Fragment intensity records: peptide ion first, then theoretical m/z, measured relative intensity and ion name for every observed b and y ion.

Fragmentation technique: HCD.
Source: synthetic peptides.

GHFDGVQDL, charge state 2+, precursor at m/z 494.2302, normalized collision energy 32
132.10 -- 80.0 <y1+>
195.09 -- 44.0 <b2+>
247.13 -- 59.0 <y2+>
342.16 -- 23.0 <b3+>
457.18 -- 22.0 <b4+>
514.20 -- 66.0 <b5+>
613.27 -- 100.0 <b6+>
741.33 -- 20.0 <b7+>
856.36 -- 26.0 <b8+>

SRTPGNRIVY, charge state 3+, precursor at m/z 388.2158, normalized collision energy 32
182.08 -- 24.0 <y1+>
244.14 -- 5.0 <b2+>
281.15 -- 1.0 <y2+>
345.19 -- 9.0 <b3+>
385.21 -- 100.0 <b7++>
441.75 -- 20.0 <b8++>
491.28 -- 9.0 <b9++>
499.26 -- 3.0 <b5+>
550.33 -- 1.0 <y4+>
613.31 -- 3.0 <b6+>
664.38 -- 3.0 <y5+>
721.40 -- 2.0 <y6+>

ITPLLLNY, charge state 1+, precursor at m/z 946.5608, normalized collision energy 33
215.14 -- 19.0 <b2+>
296.12 -- 38.0 <y2+>
312.19 -- 44.0 <b3+>
409.21 -- 11.0 <y3+>
425.28 -- 100.0 <b4+>
522.29 -- 12.0 <y4+>
538.36 -- 90.0 <b5+>
635.38 -- 6.0 <y5+>
651.44 -- 23.0 <b6+>
732.43 -- 84.0 <y6+>
765.49 -- 5.0 <b7+>
833.48 -- 4.0 <y7+>

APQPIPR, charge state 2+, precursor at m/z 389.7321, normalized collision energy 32
169.10 -- 7.0 <b2+>
175.12 -- 4.0 <y1+>
241.66 -- 1.0 <y4++>
272.17 -- 17.0 <y2+>
354.21 -- 4.0 <y6++>
385.26 -- 3.0 <y3+>
482.31 -- 100.0 <y4+>
610.37 -- 15.0 <y5+>
707.42 -- 3.0 <y6+>

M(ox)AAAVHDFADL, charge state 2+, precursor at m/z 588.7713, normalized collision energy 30
132.10 -- 72.0 <y1+>
219.08 -- 100.0 <b2+>
247.13 -- 92.0 <y2+>
290.12 -- 48.0 <b3+>
318.17 -- 4.0 <y3+>
356.66 -- 28.0 <b7++>
361.15 -- 19.0 <b4+>
430.19 -- 30.0 <b8++>
460.22 -- 7.0 <b5+>
465.71 -- 13.0 <b9++>
523.22 -- 45.0 <b10++>
580.26 -- 10.0 <y5+>
597.28 -- 9.0 <b6+>
717.32 -- 24.0 <y6+>
816.39 -- 12.0 <y7+>
859.38 -- 24.0 <b8+>
887.43 -- 31.0 <y8+>
930.41 -- 37.0 <b9+>
958.46 -- 48.0 <y9+>
1029.50 -- 16.0 <y10+>
1045.44 -- 39.0 <b10+>

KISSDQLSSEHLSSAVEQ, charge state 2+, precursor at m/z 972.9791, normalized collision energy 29
147.08 -- 28.9 <y1+>
242.19 -- 15.4 <b2+>
276.12 -- 25.0 <y2+>
329.22 -- 5.8 <b3+>
375.19 -- 11.5 <y3+>
446.22 -- 7.7 <y4+>
531.28 -- 25.0 <b5+>
533.26 -- 5.8 <y5+>
606.80 -- 48.1 <b11++>
620.29 -- 11.5 <y6+>
659.34 -- 7.7 <b6+>
663.34 -- 34.6 <b12++>
706.85 -- 36.5 <b13++>
733.37 -- 7.7 <y7+>
750.37 -- 32.7 <b14++>
772.42 -- 26.9 <b7+>
785.89 -- 80.8 <b15++>
835.42 -- 90.4 <b16++>
859.45 -- 9.6 <b8+>
870.43 -- 17.3 <y8+>
899.94 -- 100.0 <b17++>
908.93 -- 7.7 <y17++>
946.48 -- 3.8 <b9+>
999.47 -- 5.8 <y9+>
1075.53 -- 17.3 <b10+>
1086.51 -- 7.7 <y10+>
1173.54 -- 17.3 <y11+>
1212.59 -- 17.3 <b11+>
1286.62 -- 3.8 <y12+>
1325.67 -- 21.2 <b12+>
1412.70 -- 5.8 <b13+>